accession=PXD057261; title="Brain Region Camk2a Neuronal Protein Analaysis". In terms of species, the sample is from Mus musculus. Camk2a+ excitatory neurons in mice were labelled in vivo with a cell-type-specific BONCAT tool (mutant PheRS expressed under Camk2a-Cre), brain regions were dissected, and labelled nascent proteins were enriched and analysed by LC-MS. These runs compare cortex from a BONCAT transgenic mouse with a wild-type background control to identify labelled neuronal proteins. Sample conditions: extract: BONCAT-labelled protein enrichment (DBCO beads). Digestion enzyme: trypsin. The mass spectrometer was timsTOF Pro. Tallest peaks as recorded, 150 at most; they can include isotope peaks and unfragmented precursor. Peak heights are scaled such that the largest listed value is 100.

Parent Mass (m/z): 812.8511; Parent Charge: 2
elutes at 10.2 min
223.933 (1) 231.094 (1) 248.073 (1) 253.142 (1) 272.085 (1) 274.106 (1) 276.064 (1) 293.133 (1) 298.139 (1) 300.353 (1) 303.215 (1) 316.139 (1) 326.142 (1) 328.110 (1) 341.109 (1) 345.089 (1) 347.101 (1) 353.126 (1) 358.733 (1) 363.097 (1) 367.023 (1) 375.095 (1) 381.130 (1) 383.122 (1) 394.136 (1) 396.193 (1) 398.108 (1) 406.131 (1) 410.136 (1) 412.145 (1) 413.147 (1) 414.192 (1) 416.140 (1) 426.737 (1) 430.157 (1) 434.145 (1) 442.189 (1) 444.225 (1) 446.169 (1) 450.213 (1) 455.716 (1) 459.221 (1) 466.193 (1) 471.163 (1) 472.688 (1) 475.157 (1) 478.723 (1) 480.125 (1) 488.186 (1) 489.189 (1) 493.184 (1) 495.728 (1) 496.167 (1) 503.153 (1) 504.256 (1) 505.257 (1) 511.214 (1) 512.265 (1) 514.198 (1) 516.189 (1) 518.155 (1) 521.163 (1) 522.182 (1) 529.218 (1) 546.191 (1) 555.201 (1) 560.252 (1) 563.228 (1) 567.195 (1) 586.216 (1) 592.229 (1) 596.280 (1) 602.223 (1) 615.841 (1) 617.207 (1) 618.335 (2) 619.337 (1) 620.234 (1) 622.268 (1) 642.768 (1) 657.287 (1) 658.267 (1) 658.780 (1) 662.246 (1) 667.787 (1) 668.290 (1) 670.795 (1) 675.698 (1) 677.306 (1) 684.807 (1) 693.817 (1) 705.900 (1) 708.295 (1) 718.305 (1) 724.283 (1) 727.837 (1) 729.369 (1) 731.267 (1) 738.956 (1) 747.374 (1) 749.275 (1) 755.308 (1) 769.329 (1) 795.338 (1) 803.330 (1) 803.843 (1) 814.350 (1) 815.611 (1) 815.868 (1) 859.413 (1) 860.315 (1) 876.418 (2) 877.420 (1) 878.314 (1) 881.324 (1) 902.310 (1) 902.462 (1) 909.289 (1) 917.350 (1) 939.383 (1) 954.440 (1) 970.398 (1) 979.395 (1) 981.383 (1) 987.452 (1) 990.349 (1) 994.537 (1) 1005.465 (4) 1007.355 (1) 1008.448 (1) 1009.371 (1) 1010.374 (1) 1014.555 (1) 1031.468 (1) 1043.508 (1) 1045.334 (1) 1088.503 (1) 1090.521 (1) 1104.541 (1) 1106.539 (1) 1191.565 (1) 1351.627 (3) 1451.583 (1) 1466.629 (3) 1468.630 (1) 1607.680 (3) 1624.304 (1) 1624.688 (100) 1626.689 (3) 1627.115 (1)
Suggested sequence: SADC[Carbamidomethyl]SVEEEPW[Dioxidation]KR
Confidence: 35%
Other candidates: another sequence or form (65%)
Observed mass: 1623.688 Da
Fragment ions:
- b(3), 274.106
- y(2), 303.215
- b(5)-H2O, 503.153
- y(3)-NH3, 504.256
- y(3)-NH3 13C, 505.257
- b(5), 521.163
- y(9)++, 596.280
- b(6)-H2O, 602.223
- y(4), 618.335
- y(4) 13C, 619.337
- b(6), 620.234
- y(10)-NH3++, 667.787
- y(5)-H2O, 729.369
- b(7)-H2O, 731.267
- y(5), 747.374
- b(7), 749.275
- y(12)++, 769.329
- precursor-H2O++, 803.843
- b(8)-H2O, 860.315
- y(6), 876.418
- y(6) 13C, 877.420
- b(8), 878.314
- y(7)-H2O, 987.452
- y(7), 1005.465
- b(9), 1007.355
- y(8), 1104.541
- y(9), 1191.565
- y(11), 1466.629
- precursor, 1624.688